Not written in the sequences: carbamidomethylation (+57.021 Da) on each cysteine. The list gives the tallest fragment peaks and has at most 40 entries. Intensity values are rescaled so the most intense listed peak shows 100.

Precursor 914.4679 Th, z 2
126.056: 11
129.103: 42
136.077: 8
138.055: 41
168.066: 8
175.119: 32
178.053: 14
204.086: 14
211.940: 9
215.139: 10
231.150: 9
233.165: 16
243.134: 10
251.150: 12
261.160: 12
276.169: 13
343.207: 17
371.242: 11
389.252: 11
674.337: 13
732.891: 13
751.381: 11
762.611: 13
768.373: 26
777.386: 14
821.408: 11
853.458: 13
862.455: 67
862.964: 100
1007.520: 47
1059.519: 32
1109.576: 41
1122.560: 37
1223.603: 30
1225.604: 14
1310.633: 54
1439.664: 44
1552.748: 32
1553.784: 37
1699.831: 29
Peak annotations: 175.12 (y1) | 276.17 (b2) | 371.24 (b3-H2O) | 389.25 (b3) | 768.37 (y13-NH3^2+) | 821.41 (b7) | 1007.52 (y8) | 1122.56 (y9) | 1223.60 (y10) | 1310.63 (y11) | 1439.66 (y12) | 1552.75 (y13) | 1699.83 (y14)
Peptide call: KFLESTDSFNNELKR
Certainty: firm
Other contenders: -
Modifications: none
Monoisotopic mass: 1826.9163 Da
Source protein: SWI/SNF-related matrix-associated actin-dependent regulator of chromatin subfamily E member 1 (SMARCE1, Q969G3)
Residues: 258-272
Neutral mass: 1826.921 Da
Residues whose order the peaks leave open: S8-K14

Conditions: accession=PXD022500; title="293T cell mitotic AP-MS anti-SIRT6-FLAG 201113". Sample origin: Homo sapiens. The study asks how SIRT6 and the anaphase-promoting complex (APC/C) regulate each other during mitosis. HEK293T cells stably expressing FLAG-tagged SIRT6 or an empty vector were arrested in mitosis with paclitaxel, and anti-FLAG immunoprecipitates were analysed by affinity purification mass spectrometry to find SIRT6 interaction partners. Digestion enzyme: trypsin. These are HCD spectra acquired on Q Exactive HF.